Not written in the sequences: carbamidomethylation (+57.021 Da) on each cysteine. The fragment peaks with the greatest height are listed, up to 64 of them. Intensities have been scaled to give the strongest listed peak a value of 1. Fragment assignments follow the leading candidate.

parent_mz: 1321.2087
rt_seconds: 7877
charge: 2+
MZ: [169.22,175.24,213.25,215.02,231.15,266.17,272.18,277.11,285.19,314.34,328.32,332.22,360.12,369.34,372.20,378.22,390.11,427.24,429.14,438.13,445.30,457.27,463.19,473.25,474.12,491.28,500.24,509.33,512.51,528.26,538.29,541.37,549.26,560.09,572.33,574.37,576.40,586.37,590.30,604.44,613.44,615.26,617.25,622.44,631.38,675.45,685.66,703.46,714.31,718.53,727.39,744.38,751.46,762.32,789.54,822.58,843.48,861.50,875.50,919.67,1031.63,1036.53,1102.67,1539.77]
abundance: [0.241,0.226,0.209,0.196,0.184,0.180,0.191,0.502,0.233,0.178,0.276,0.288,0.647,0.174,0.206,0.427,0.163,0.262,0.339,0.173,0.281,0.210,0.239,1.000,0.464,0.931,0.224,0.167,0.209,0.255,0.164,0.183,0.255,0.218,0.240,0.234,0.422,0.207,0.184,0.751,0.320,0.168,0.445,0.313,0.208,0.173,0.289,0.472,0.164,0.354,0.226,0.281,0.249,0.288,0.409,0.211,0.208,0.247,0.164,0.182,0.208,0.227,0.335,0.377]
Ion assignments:
- 332.22: y3
- 445.30: y4
- 617.25: y6
- 718.53: y7
- 789.54: y8
- 1031.63: y10
- 1539.77: y15
- 277.11: b2
- 378.22: b3
- 491.28: b4
- 604.44: b5
- 703.46: b6
- 861.50: b8
- 314.34: y3-H2O
- 427.24: y4-H2O
- 360.12: b3-H2O
- 473.25: b4-H2O
- 586.37: b5-H2O
- 843.48: b8-H2O
- 463.19: a4
- 576.40: a5
- 675.45: a6
- 1102.67: y11 or b10
Best hit: M(+15.99)ETLIVSALQPVIQALEATGDINAK [99%]
PTMs: oxidation on M1
Formula: C115H197N29O39S
Calculated mass: 2640.4044 Da
Mass error: -0.6 ppm
Order not fixed by the main ion series: M1-E2, S7-A8, L9-Q10, P11-A15, L16-E17, G20-D21, N23-K25

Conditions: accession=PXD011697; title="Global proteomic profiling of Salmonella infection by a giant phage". The sample was obtained from Salmonella phage SPN3US. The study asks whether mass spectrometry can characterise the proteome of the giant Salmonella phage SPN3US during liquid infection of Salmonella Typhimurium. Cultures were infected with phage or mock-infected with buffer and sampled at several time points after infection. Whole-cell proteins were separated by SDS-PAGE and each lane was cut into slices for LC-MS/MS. Conditions of this sample: material: cells; medium: M9CA medium with glucose. Peptides were generated by digestion with trypsin. What were the spectra measured on? Orbitrap Fusion Lumos. Fragment tolerance: 0.5 m/z.